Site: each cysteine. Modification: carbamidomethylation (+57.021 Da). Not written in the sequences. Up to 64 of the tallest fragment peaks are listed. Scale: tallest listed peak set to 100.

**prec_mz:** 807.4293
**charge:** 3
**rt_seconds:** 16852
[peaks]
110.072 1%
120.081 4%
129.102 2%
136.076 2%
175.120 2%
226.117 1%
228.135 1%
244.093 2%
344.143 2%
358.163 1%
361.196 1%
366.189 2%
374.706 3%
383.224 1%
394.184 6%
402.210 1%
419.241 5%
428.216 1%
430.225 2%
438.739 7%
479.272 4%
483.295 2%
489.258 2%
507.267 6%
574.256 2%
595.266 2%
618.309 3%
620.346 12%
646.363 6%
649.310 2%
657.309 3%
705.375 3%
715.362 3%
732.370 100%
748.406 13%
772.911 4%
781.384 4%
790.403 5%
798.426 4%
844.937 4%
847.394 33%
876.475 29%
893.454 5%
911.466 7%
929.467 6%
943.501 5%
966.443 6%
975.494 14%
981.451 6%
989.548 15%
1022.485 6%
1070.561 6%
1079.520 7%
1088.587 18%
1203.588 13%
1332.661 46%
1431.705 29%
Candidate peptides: {"AGGAHIIQQIVEDLKDPSEPFR": "99%"}
Chemical formula: C107H170N30O34
Monoisotopic mass: 2419.2496 Da
Error: +6.8 ppm
Intensity explained: 80%
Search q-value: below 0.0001
Protein: Putative U2 small nuclear ribonucleoprotein family protein (BN1205_044490, B9QFB9)
Location: 925-946
Species: Toxoplasma gondii
Precursor neutral mass: 2419.266 Da
Residues whose order the peaks leave open: A1-H5, P17-E19, P20-F21
What each peak is: immonium H = 110.07; immonium F = 120.08; y1+ = 175.12; int VED = 344.14; int EDL = 358.16; b8-NH3++ = 366.19; b8++ = 374.71; b5+ = 394.18; y3-NH3+ = 402.21; y3+ = 419.24; int KDPS = 428.22; b9-NH3++ = 430.23; b9++ = 438.74; a6+ = 479.27; int IIQQ = 483.30; b6-H2O+ = 489.26; b6+ = 507.27; b7+ = 620.35; y6+ = 732.37; b8+ = 748.41; y13++ = 772.91; b16++ = 844.94; y7+ = 847.39; b9+ = 876.48; y8+ = 975.49; b10+ = 989.55; y9-H2O+ = 1070.56; y9+ = 1088.59; y10+ = 1203.59; y11+ = 1332.66; y12+ = 1431.71

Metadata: The study's record names Homo sapiens and Toxoplasma gondii RH. The peptides result from digestion with trypsin. Mass spectrometer: Q Exactive HF.